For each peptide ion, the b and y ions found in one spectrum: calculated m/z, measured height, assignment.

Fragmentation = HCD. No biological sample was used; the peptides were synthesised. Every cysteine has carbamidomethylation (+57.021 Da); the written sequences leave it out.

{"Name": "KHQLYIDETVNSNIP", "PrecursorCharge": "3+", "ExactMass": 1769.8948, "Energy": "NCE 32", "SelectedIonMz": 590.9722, "mzs": [116.07,229.15,266.16,394.22,449.74,507.30,514.26,564.79,614.32,670.37,671.34,714.86,771.88,783.45,828.42,898.48,1027.52,1128.57,1227.64], "intensities": [1.000,0.040,0.050,0.040,0.030,0.060,0.060,0.200,0.090,0.100,0.160,0.140,0.090,0.110,0.040,0.070,0.060,0.110,0.090], "assignment": ["y1","y2","b2","b3","b7++","b4","b8++","b9++","b10++","b5","b11++","b12++","b13++","b6","b14++","b7","b8","b9","b10"]}

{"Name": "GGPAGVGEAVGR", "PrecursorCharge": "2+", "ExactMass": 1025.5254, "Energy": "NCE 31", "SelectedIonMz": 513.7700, "mzs": [175.12,212.10,232.14,283.14,331.21,340.16,402.25,439.23,456.75,485.26,496.25,531.29,588.31,687.38,744.40,815.44,912.49], "intensities": [0.020,0.340,0.080,0.170,0.040,0.240,0.120,0.180,0.730,0.040,0.010,0.090,1.000,0.260,0.850,0.200,0.010], "assignment": ["y1","b3","y2","b4","y3","b5","y4","b6","y10++","y11++","b7","y5","y6","y7","y8","y9","y10"]}

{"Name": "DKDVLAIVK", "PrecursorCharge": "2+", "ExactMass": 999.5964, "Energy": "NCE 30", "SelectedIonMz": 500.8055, "mzs": [147.11,244.13,246.18,359.16,359.27,430.30,443.29,458.22,543.39,571.31,642.35,642.45,755.43,757.48,854.50], "intensities": [0.350,0.210,0.300,0.230,0.110,0.170,0.350,0.100,0.290,0.060,0.150,0.290,0.180,1.000,0.050], "assignment": ["y1","b2","y2","b3","y3","y4","y8++","b4","y5","b5","b6","y6","b7","y7","b8"]}